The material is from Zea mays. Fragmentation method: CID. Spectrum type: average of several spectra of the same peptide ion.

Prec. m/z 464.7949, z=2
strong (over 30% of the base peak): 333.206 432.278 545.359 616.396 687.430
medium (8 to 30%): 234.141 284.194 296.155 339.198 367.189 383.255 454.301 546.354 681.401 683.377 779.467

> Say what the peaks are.
234.141 y2 | 333.206 y3 | 432.278 y4 | 545.359 y5 | 616.396 y6 | 687.430 y7 | 296.155 b3-NH3 | 367.189 b4-NH3 | 284.194 int. ALV | 383.255 int. ALVV | 546.354 y5 isotope

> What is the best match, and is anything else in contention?
QLAALVVSK
Chance of being right: 99%
Other candidates: nothing close

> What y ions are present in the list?
y2, y3, y4, y5, y6 and y7.